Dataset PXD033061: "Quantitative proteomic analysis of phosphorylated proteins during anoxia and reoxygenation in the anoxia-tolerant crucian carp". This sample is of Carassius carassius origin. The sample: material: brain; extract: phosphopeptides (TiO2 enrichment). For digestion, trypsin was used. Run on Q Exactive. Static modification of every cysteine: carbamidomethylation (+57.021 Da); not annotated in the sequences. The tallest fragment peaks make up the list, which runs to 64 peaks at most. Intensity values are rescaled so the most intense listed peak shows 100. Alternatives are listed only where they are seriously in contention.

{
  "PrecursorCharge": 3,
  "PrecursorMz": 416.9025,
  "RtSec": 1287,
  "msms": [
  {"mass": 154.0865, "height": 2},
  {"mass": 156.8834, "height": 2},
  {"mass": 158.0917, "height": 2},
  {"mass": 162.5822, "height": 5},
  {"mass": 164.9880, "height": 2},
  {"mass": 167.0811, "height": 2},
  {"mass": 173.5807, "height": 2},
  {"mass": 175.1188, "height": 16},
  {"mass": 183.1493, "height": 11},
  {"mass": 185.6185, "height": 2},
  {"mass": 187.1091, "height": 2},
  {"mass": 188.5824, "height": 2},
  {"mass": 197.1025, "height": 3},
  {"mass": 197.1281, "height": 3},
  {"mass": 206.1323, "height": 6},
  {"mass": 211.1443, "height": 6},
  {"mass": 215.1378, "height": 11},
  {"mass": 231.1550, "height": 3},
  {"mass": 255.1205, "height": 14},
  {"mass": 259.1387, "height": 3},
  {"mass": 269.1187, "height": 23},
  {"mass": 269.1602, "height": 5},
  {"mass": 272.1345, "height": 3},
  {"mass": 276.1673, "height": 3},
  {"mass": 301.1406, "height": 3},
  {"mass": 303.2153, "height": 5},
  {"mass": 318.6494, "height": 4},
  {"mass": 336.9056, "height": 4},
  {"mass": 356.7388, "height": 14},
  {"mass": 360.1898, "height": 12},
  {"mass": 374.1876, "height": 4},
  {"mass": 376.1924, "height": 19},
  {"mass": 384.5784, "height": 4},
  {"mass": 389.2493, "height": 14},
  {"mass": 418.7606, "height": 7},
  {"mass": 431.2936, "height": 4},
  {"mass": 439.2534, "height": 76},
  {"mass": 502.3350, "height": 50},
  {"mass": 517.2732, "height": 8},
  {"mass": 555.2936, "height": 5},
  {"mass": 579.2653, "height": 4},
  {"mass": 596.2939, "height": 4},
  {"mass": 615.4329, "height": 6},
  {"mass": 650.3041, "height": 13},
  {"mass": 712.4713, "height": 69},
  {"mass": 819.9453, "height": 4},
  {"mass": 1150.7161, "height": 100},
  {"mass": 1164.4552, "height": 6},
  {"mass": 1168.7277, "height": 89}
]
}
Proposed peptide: GRRS[Phospho]PILLTR
Confidence in the match: 99%
Modified residues: phosphorylation on S4
Elemental formula: C50H94N19O16P
Calculated mass: 1247.6864 Da
Intensity explained: 47%
Bond coverage: 6 of 9
Observed mass: 1247.686 Da
Peaks accounted for:
158.09 → y1-NH3
175.12 → y1
183.15 → PI-CO internal
185.62 → b3++
197.10 → b2-NH3
197.13 → LT-H2O internal
211.14 → PI internal
215.14 → LT internal
259.14 → y2-NH3
269.12 → b4++
276.17 → y2
356.74 → y6++
374.19 → b6++
389.25 → y3
439.25 → b4-H3PO4
502.34 → y4
712.47 → y6